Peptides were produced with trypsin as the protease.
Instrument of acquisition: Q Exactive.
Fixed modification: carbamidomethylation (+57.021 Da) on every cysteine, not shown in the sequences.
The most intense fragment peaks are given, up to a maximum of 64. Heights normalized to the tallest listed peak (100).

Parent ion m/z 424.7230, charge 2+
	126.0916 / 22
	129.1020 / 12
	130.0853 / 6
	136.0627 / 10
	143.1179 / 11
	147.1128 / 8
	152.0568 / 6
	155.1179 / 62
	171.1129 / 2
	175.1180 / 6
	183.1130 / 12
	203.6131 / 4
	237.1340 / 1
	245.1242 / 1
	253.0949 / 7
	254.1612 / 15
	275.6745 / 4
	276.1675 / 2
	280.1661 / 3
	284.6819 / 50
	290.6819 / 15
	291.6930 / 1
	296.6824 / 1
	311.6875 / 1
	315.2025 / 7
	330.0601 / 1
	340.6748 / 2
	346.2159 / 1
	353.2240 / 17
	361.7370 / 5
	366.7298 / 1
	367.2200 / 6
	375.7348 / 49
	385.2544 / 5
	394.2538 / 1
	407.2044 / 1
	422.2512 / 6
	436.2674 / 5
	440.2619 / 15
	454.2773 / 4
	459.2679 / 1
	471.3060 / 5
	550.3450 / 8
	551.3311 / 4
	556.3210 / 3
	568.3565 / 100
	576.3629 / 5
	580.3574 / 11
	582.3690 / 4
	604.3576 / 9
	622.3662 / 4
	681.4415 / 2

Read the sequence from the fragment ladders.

The neutral mass of the precursor (m/z 424.7230, 2+) is 847.431 Da.

y series from the C-terminal end, starting value H2O + H+ (19.018):
y1 147.1128: +128.0950 = K
y3 315.2025: +168.0897 = a gap consistent with A + P
y4 471.3060: +156.1035 = R
y5 568.3565: +97.0505 = P
y6 681.4415: +113.0850 = L/I
MH+ - last y ion: 167.00 = S(+79.97)

That gives S(ph)LPR{168.0897}K; these steps do not settle the rest. Any L could be I.

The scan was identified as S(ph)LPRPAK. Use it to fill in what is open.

168.0897: PA, 168.090 by calculation
Whole peptide: calculated 847.432 Da, measured 847.431.

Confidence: secure
Ions assigned: 129.1020 is y1-H2O+ | 130.0853 is y1-NH3+ | 147.1128 is y1+ | 183.1130 is b2-H3PO4+ | 253.0949 is a2+ | 254.1612 is internal PR | 276.1675 is y5-NH3++ | 280.1661 is b3-H3PO4+ | 284.6819 is y5++ | 315.2025 is y3+ | 375.7348 is precursor-H3PO4++ | 422.2512 is internal PRPA | 436.2674 is b4-H3PO4+ | 454.2773 is y4-NH3+ | 471.3060 is y4+ | 551.3311 is y5-NH3+ | 568.3565 is y5+ | 604.3576 is b6-H3PO4+ | 681.4415 is y6+